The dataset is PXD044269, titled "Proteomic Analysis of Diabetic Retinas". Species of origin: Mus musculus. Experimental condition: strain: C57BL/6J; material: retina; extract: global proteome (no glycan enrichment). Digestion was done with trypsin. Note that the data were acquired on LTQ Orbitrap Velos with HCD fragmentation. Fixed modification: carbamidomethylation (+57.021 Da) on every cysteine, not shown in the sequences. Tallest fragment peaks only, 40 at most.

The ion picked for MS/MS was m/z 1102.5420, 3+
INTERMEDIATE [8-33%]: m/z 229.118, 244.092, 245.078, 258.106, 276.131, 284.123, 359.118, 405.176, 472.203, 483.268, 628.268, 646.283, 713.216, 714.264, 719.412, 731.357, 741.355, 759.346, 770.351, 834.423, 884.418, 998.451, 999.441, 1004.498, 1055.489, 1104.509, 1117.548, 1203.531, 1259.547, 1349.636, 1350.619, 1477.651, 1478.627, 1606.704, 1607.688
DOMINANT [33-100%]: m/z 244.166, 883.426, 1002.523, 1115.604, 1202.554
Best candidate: VFVHGDDLDGFFQEIDENILPADFGGTLPK
Assignment confidence: fairly confident
Modified residues: none; Monoisotopic mass: 3304.5928 Da; Matched intensity: 66%; Backbone bonds with an ion: 14 of 29; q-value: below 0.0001; Protein match: Retinaldehyde-binding protein 1 (Rlbp1, Q9Z275); Observed mass: 3304.604 Da
Explained peaks: 1002.523 = y10 | 1202.554 = b11 | 1115.604 = y11 | 244.166 = y2 | 883.426 = b8 | 1055.489 = b10 | 719.412 = y7 | 998.451 = b9 | 1349.636 = b12 | 284.123 = internal PAD | 770.351 = b7 | 245.078 = internal DE | 276.131 = internal FQ | 359.118 = internal DEN | 244.092 = internal EN | 472.203 = internal IDEN | 1606.704 = b14 | 405.176 = internal FQE | 1477.651 = b13 | 229.118 = internal DL | 834.423 = y8 | 258.106 = internal QE | 1117.548 = y20-NH3^2 | 483.268 = b4